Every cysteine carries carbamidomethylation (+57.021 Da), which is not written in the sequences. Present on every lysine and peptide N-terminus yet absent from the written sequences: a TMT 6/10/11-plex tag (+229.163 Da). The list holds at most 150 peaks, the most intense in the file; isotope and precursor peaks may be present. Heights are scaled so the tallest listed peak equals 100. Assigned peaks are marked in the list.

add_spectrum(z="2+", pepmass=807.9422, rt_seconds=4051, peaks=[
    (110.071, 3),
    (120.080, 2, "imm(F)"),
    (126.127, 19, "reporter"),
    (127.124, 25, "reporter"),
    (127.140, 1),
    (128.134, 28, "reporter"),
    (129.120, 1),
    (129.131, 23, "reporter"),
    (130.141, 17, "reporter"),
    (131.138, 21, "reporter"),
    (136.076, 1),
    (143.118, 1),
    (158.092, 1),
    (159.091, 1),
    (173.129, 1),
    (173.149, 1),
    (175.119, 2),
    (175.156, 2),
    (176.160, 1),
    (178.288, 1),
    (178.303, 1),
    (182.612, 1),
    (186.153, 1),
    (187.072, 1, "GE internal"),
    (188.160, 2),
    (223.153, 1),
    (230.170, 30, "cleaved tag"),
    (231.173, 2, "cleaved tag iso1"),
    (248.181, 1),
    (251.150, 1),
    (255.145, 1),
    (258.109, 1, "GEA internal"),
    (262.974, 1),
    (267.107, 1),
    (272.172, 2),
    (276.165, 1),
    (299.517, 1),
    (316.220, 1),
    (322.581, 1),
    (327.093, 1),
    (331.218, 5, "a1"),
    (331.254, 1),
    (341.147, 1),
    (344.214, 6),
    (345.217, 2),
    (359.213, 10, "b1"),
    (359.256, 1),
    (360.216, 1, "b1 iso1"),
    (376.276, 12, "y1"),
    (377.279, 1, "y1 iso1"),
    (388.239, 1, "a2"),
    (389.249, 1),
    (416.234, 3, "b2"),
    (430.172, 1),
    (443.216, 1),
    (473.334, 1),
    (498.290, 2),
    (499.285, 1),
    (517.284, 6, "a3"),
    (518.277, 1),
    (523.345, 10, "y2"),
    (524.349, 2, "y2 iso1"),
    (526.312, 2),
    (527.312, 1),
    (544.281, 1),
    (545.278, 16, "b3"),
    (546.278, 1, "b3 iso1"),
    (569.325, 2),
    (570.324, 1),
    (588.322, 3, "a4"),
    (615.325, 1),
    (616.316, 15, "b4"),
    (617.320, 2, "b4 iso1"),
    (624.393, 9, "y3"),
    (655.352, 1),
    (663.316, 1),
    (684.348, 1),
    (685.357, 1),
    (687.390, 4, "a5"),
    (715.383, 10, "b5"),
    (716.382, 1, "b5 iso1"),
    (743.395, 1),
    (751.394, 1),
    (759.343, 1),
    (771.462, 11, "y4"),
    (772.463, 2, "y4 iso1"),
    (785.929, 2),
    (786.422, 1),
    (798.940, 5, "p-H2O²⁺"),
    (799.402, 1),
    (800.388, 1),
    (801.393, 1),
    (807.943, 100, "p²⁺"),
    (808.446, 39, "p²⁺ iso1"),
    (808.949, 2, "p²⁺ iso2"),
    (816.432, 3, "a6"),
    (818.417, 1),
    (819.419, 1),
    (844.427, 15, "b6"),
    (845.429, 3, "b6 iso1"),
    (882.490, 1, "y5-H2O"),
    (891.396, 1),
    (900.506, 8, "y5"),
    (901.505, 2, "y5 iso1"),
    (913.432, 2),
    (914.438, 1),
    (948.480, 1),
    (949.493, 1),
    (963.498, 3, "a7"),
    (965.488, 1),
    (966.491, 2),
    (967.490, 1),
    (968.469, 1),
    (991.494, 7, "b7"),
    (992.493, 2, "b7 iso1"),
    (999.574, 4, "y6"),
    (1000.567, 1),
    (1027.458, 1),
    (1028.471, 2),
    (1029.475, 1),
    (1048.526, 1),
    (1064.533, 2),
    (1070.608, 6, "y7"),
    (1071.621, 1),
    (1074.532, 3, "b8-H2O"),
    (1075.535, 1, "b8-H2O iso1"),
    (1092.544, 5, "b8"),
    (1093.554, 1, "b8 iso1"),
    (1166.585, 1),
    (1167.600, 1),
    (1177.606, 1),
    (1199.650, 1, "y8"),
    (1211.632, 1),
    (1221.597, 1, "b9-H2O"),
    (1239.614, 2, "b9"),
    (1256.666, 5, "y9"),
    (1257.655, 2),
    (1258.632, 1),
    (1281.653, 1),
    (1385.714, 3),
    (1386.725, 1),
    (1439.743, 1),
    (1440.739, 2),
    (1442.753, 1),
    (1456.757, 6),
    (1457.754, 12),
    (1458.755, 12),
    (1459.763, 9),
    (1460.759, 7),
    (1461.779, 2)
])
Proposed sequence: EGEAVEFTFK - 99%
PTMs: only the fixed ones | Formula: C69[13C]8H117N13[15N]2O22 | Matched intensity: 77% | Bond coverage: 9 of 9 | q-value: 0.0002

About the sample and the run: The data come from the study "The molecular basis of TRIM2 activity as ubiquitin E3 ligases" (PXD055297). Species listed for the study: Homo sapiens and Mus musculus. Recorded for this sample: method: TMT isobaric labelling, high pH reversed-phase fractionation, nanoLC-MS/MS DDA; fraction: fraction 10. Enzyme used for proteolysis: trypsin. Peptides were fragmented with HCD.